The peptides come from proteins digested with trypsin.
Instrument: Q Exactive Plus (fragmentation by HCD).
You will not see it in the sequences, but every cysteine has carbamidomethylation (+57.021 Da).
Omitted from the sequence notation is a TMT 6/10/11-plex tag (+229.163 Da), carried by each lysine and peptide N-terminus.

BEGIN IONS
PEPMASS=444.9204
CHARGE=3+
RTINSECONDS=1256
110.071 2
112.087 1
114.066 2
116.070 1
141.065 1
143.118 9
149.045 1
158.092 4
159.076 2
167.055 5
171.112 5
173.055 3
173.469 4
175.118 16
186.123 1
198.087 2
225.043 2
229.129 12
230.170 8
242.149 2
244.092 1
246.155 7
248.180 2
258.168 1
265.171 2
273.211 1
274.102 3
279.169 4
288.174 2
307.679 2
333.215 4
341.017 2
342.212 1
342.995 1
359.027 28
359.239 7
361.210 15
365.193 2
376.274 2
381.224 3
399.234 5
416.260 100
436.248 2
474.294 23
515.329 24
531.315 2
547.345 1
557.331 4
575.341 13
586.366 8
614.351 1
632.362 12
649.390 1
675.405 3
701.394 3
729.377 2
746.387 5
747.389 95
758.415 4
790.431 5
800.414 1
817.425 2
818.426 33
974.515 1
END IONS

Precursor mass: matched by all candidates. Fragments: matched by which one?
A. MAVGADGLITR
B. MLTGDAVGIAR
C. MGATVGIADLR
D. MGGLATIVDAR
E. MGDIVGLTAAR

B fits best. Per candidate, the matched b and y ions number 3 for A, 16 for B, 2 for C, 3 for D and 4 for E.

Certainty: 99%
Identified fragments:
- y1, 175.118
- y2, 246.155
- y3, 359.239
- y4, 416.260
- y5, 515.329
- y5++, 258.168
- y6, 586.366
- y7, 701.394
- y8, 758.415
- b1, 361.210
- b2, 474.294
- b3, 575.341
- b4, 632.362
- b5, 747.389
- b6, 818.426
- b8, 974.515
- y1-NH3, 158.092
- y2-NH3, 229.129
- y3-NH3, 342.212
- y4-NH3, 399.234
- b3-H2O, 557.331
- b4-H2O, 614.351
- b5-H2O, 729.377
- b6-H2O, 800.414
- a1, 333.215
- a3, 547.345
- a6, 790.431
- internal TG-H2O, 141.065
- internal AV-CO, 143.118
- internal TG, 159.076
- internal AV, 171.112
- internal GD, 173.055
- internal GIA, 242.149
- internal GDA, 244.092
- internal TGD, 274.102
- imm. R-NH3, 112.087
- whole tag, 230.170